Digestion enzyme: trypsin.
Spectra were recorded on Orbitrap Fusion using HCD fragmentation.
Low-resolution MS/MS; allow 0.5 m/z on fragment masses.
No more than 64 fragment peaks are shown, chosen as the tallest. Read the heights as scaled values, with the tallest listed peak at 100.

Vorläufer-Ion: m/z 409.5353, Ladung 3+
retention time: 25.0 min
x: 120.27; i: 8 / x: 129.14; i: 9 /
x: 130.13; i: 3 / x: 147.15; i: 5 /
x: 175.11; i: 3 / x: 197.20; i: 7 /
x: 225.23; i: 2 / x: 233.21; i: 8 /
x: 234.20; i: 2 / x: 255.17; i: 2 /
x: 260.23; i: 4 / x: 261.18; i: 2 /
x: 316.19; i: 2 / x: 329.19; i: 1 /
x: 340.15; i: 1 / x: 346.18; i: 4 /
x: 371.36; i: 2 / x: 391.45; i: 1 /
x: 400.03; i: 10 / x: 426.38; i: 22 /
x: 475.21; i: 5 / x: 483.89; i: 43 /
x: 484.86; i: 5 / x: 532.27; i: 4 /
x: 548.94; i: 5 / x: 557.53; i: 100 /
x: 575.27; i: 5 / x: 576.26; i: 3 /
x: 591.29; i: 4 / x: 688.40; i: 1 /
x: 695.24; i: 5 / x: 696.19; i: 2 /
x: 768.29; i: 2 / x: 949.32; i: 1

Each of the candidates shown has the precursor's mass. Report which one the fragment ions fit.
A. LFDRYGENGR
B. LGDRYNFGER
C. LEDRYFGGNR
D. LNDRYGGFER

Chosen: A (LFDRYGENGR). Matched fragment ions of the b and y series: 9 for A, 2 for B, 3 for C and 2 for D.

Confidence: near certain
Peak assignments: 175.11 -> y1 | 233.21 -> a2 | 346.18 -> y3 | 426.38 -> y7^2+ | 475.21 -> y4 | 483.89 -> y8^2+ | 557.53 -> y9^2+